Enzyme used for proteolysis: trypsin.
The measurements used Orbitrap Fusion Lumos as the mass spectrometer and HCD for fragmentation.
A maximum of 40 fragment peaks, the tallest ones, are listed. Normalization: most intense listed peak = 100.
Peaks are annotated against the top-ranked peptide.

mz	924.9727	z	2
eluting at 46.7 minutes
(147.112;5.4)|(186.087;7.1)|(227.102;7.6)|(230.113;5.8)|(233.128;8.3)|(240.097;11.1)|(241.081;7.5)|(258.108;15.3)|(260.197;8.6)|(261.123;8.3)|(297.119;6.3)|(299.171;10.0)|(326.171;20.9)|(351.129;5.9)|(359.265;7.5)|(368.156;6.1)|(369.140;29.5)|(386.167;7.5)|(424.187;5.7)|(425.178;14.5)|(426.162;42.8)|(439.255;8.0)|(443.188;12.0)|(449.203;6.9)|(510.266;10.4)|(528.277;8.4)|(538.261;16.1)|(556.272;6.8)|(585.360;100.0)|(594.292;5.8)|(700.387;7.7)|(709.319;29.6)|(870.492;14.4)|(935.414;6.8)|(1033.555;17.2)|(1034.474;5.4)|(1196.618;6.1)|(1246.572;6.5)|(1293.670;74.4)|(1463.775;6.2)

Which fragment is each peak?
{"147.11": "y(1) +K", "260.20": "y(2) +L", "359.27": "y(3) +V", "585.36": "y(5) +PE", "700.39": "y(6) +D", "870.49": "y(8) +GL", "1033.56": "y(9) +Y", "1196.62": "y(10) +Y", "1293.67": "y(11) +P", "1463.78": "y(13) +GL", "258.11": "b(2) +QE", "386.17": "b(3) +Q", "443.19": "b(4) +G", "556.27": "b(5) +L", "240.10": "b(2)-H2O", "241.08": "b(2)-NH3", "368.16": "b(3)-H2O", "369.14": "b(3)-NH3", "425.18": "b(4)-H2O", "426.16": "b(4)-NH3", "538.26": "b(5)-H2O", "1246.57": "b(11)-H2O", "230.11": "a(2)", "528.28": "a(5)", "186.09": "QG internal", "227.10": "PE internal", "233.13": "PY-CO internal", "261.12": "PY internal", "299.17": "QGL internal", "326.17": "LDP internal", "424.19": "PYY internal", "439.26": "PEVL internal", "449.20": "YGLD internal", "594.29": "PYYGL internal", "709.32": "PYYGLD internal"}

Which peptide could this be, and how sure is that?
QEQGLPYYGLDPEVLK (99%)

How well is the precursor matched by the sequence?
A theoretical m/z of 924.9725 puts the error at +0.2 ppm.

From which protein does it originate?
Acetyltransferase (CTI16_08730, A0A2G8I0R0), residues 7 to 22 (shared; other genes: 6).